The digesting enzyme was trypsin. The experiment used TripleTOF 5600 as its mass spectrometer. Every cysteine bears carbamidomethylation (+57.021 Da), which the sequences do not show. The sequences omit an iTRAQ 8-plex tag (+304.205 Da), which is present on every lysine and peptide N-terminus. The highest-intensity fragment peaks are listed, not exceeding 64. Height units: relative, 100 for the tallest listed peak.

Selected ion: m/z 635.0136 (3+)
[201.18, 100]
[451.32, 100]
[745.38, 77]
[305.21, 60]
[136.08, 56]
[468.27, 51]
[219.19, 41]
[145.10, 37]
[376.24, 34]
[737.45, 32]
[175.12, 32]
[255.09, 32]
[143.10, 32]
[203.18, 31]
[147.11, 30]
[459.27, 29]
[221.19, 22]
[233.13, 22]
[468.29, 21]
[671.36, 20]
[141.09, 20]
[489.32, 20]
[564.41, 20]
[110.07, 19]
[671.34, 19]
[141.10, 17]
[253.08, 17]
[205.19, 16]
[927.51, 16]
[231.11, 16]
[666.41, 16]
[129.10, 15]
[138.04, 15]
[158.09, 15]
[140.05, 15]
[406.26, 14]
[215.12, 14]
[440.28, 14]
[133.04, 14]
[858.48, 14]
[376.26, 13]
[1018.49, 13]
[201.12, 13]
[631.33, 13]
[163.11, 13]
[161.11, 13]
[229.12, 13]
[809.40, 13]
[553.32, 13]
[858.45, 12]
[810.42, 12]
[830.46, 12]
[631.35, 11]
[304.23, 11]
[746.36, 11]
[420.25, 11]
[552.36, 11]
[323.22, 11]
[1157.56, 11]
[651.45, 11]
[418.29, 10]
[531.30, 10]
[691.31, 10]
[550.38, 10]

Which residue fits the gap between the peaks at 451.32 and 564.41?
Measured gap 113.09 versus residue mass 113.08: a match to leucine or isoleucine (L/I).

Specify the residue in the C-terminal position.
Lysine, i.e. K.

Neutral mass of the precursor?
Mass (neutral) 1902.019 Da, computed as (m/z − 1.00728) × 3.

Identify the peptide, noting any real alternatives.
YYNLCFSSLK - almost certain

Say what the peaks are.
451.32 = y1 +K, 564.41 = y2 +L, 651.45 = y3 +S, 468.27 = b1 +Y, 631.33 = b2 +Y, 745.38 = b3 +N, 858.48 = b4 +L, 1018.49 = b5 +C, 440.28 = a1, 133.04 = imm(C(cam)), 136.08 = imm(Y), 305.21 = tag ion

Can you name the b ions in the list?
b1, b2, b3, b4 and b5.

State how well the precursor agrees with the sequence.
The calculated m/z comes out at 635.0130, for an error of +1.0 ppm.

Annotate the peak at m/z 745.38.
m/z 745.38 is labelled b3, which refers to the first 3 residues (YYN), charge 1+.

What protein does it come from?
Pectinesterase inhibitor domain-containing protein (Ahy_A10g048472, A0A445B5C2), residues 37 to 46; number of other genes with the same peptide: 1.